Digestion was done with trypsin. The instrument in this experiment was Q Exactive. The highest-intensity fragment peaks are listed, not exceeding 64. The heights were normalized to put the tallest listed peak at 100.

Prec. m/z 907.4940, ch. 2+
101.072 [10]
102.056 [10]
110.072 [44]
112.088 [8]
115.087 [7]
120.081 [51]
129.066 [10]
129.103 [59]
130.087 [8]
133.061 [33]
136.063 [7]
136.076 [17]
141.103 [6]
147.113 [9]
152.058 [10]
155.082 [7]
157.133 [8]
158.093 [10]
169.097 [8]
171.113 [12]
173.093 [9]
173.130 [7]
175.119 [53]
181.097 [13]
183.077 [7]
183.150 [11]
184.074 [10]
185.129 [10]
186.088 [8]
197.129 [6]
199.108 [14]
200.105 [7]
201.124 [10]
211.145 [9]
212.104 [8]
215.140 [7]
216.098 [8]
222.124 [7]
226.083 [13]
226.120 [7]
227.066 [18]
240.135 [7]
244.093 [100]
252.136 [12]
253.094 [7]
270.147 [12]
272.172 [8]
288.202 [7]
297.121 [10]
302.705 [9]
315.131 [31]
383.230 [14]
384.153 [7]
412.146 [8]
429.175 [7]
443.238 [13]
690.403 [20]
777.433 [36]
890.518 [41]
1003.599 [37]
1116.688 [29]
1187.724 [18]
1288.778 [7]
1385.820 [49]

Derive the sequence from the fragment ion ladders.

The precursor, m/z 907.4940 with charge state 2+, has neutral mass 1812.973 Da.

y series, C-terminal end first, starting from the mass of water plus a proton (19.018):
y1 175.119: +156.101 = R
y2 288.202: +113.083 = L/I
y? 690.403: +402.201 = a stretch of undetermined residues
y? 777.433: +87.030 = S
y? 890.518: +113.085 = L/I
y? 1003.599: +113.081 = L/I
y? 1116.688: +113.089 = L/I
y? 1187.724: +71.036 = A
y? 1288.778: +101.054 = T
y? 1385.820: +97.042 = P
Delta mass, final y ion to intact peptide (MH+): 428.16 = a stretch of undetermined residues

b series, reading in from the N-terminus, initial value a proton (1.007):
b2 244.093: +243.086 = perhaps D + Q, or E + N, or G + W (order unknown)
b3 315.131: +71.038 = A
b4 429.175: +114.044 = N

Partial sequence: [gap 243.086]ANPTALLLS[gap 402.201]LR. Read L as L or I.

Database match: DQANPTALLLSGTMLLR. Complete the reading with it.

Gap 243.086 -> DQ (243.086)
Gap 402.201 -> GTML (402.194)
Peptide mass: 1812.977 Da (calculated).

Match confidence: confident, 99%
Labelled peaks:
y1 175.119
y2 288.202
y6 690.403
y7 777.433
y8 890.518
y9 1003.599
y10 1116.688
y11 1187.724
y12 1288.778
y13 1385.820
b2 244.093
b3 315.131
b4 429.175
y1-NH3 158.093
b2-H2O 226.083
b2-NH3 227.066
b3-H2O 297.121
b4-NH3 412.146
a2 216.098
internal TA-H2O 155.082
internal AL-CO 157.133
internal PT-CO 171.113
internal TA 173.093
internal LS-CO 173.130
internal PT-H2O 181.097
internal AL 185.129
internal AN 186.088
internal PT 199.108
internal QA 200.105
internal LS 201.124
internal NP 212.104
internal PTA-H2O 252.136
internal PTA 270.147
internal PTAL 383.230
imm Q 101.072
imm R-NH3 112.088